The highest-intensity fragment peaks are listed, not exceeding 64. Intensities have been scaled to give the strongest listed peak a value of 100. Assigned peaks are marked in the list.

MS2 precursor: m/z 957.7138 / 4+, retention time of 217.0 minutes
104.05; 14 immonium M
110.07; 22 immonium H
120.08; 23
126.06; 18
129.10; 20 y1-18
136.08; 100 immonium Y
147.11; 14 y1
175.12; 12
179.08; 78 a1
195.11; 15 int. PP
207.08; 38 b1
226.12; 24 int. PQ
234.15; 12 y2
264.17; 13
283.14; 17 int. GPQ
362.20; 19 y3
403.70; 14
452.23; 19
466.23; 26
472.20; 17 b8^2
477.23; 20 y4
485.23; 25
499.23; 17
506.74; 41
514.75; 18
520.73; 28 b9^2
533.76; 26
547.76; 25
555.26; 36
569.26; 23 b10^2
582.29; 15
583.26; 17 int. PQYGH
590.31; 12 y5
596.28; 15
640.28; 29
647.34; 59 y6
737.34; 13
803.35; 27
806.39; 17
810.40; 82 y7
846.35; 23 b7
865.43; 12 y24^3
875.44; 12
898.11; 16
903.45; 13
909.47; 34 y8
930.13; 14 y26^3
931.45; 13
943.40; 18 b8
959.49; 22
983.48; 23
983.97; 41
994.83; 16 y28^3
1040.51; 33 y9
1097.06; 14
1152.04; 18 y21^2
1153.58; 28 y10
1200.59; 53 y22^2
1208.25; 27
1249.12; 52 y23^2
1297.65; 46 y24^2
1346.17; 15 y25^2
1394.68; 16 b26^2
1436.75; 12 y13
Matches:
1. [Carbamyl]-YGPQYGHPPPPPPPPEYGPHADSPVLMVYGLDQSK, probability 99%
PTMs: carbamylation on the N-terminus; Theoretical neutral mass: 3826.8090 Da; Matched intensity: 63%; Protein: Heterogeneous nuclear ribonucleoprotein L (HNRNPL, P14866); Protein positions: 359-393; Neutral mass: 3826.826 Da; Residues whose order the peaks leave open: G2-H7, P15-D22, S23-V25

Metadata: organism=Homo sapiens. Sample conditions: material: cell line; strain: SNU119. The digesting enzyme was trypsin. Ions fragmented via HCD.